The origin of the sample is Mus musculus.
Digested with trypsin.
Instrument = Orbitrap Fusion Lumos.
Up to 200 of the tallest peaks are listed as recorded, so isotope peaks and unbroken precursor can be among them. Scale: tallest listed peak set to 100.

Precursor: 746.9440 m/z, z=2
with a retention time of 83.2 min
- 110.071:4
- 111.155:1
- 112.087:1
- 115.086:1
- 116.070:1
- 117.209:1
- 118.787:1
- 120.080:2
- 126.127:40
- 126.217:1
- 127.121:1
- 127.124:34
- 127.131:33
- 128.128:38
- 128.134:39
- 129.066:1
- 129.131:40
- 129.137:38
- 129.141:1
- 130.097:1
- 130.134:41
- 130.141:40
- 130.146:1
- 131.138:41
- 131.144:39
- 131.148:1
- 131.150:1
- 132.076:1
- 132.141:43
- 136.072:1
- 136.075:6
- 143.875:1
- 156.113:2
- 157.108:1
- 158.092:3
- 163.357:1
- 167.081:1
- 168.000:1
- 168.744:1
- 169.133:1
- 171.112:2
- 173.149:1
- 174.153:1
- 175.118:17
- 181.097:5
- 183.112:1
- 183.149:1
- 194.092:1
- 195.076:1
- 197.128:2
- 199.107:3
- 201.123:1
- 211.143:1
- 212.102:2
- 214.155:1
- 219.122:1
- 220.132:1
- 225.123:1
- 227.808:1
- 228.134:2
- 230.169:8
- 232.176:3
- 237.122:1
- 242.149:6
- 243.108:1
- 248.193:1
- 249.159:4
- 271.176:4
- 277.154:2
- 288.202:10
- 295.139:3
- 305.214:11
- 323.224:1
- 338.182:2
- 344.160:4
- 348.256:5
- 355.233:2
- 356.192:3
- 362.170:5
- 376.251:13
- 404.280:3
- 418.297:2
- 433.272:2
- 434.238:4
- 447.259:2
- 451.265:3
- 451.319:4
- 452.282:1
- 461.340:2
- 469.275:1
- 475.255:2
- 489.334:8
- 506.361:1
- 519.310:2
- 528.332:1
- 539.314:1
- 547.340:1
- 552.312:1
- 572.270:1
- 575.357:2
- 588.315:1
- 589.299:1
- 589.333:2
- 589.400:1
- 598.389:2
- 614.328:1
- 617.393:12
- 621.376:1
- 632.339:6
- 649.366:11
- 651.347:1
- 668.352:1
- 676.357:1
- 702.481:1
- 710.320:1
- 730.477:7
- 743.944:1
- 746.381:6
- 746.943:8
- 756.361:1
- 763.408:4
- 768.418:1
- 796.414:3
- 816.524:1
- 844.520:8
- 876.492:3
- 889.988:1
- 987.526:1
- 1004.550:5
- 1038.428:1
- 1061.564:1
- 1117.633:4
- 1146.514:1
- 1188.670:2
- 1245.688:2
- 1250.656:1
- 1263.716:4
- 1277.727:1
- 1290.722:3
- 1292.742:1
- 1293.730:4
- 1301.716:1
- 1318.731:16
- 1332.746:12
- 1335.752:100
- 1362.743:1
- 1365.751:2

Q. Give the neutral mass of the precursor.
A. 1491.873 Da, obtained as 2 × (m/z − 1.00728).

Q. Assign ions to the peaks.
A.
112.087: imm R-NH3
126.127: reporter
127.121: reporter
127.124: reporter
127.131: reporter
128.128: reporter
128.134: reporter
129.131: reporter
129.137: reporter
129.141: reporter
130.134: reporter
130.141: reporter
130.146: reporter
131.138: reporter
131.144: reporter
131.148: reporter
131.150: reporter
132.141: reporter
136.075: imm Y
157.108: y1-H2O
158.092: y1-NH3
175.118: y1
271.176: y2-NH3
288.202: y2
305.214: tag ion
344.160: int(PTY-H2O)
348.256: a1
355.233: int(IQL)
356.192: int(QLN)
362.170: int(PTY)
376.251: b1
434.238: y3-NH3
451.265: y3
461.340: a2
469.275: int(IQLN)
475.255: int(PTYI)
489.334: b2
552.312: y4
589.400: a3
617.393: b3
632.339: y5-NH3
649.366: y5
702.481: a4
730.477: b4
746.943: precursor++
763.408: y6
816.524: a5
844.520: b5
876.492: y7
987.526: y8-NH3
1004.550: y8
1117.633: y9

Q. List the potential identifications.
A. [+304.2071]-AIQLNPTYIR 0.99

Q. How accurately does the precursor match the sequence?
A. The calculated m/z is 746.9440, so the error is 0.0 ppm.

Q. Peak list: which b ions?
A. b1, b2, b3, b4 and b5.